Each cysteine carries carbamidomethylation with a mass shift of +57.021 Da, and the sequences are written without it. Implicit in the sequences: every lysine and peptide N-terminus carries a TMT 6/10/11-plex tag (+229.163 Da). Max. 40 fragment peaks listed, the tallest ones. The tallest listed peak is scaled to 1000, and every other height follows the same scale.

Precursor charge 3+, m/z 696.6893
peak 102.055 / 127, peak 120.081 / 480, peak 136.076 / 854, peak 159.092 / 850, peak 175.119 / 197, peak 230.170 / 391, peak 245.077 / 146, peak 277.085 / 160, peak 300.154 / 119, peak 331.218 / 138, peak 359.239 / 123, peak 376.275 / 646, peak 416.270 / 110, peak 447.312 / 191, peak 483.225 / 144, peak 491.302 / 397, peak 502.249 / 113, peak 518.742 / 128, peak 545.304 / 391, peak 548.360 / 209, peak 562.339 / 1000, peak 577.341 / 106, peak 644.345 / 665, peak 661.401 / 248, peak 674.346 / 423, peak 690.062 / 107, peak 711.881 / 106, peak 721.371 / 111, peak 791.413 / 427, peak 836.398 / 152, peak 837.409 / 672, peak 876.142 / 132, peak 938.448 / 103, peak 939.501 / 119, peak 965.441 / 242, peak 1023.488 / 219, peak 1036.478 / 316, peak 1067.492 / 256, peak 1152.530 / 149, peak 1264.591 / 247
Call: SVSW(diox)DEALDYVADK
Confidence in the match: 85%
Matched intensity: 52%
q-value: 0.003
Precursor neutral mass: 2087.046 Da
Marked peaks: {"immonium E": 102.055, "immonium Y": 136.076, "immonium W": 159.092, "tag ion": 230.170, "internal DE": 245.077, "internal ALD": 300.154, "y1": 376.275, "b2": 416.270, "y2": 491.302, "y3": 562.339, "y4": 661.401, "b4": 721.371, "b5": 836.398, "y6": 939.501, "b6": 965.441, "b7": 1036.478, "b9": 1264.591}

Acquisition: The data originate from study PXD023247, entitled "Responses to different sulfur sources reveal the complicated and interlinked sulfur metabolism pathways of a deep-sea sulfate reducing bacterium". The sample is from Oceanidesulfovibrio marinus. The sample: run type: fraction series; strain: CS1; material: cells. The peptides come from proteins digested with trypsin. The instrument in this experiment was Q Exactive Plus; ions were fragmented by HCD.